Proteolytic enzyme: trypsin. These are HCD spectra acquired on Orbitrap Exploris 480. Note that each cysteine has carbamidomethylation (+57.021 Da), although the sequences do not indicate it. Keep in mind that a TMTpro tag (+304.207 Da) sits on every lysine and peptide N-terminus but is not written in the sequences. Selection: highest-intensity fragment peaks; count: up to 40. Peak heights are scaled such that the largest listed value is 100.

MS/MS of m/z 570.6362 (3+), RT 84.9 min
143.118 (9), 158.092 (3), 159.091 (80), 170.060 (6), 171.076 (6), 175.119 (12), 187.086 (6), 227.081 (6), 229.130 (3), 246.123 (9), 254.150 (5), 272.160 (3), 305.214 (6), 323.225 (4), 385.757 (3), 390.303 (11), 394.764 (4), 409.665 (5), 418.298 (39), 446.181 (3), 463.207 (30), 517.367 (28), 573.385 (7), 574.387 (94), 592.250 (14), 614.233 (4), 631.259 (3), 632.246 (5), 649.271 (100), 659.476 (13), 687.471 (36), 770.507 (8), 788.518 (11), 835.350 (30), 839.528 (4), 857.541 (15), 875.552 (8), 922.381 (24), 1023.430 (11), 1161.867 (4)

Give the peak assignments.
175.119 = y(1) +R | 463.207 = y(4) +GCA | 592.250 = y(5) +E | 649.271 = y(6) +G | 835.350 = y(7) +W | 922.381 = y(8) +S | 1023.430 = y(9) +T | 418.298 = b(1) +L | 517.367 = b(2) +V | 574.387 = b(3) +G | 687.471 = b(4) +I | 788.518 = b(5) +T | 875.552 = b(6) +S | 158.092 = y(1)-NH3 | 229.130 = y(2)-NH3 | 446.181 = y(4)-NH3 | 631.259 = y(6)-H2O | 632.246 = y(6)-NH3 | 409.665 = y(7)-NH3^2+ | 770.507 = b(5)-H2O | 857.541 = b(6)-H2O | 390.303 = a(1) | 659.476 = a(4) | 254.150 = int(GIT-H2O) | 272.160 = int(GIT) | 159.091 = immonium W | 305.214 = cleaved tag

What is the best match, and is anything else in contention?
#1 LVGITSWGEGCAR | firm, 99%

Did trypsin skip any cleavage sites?
No site was missed.

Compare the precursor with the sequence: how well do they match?
From the calculated m/z, 570.6370, an error of -1.4 ppm follows.

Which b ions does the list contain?
b1, b2, b3, b4, b5 and b6.

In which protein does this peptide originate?
Plasma kallikrein (KLKB1, P03952), residues 592 to 604.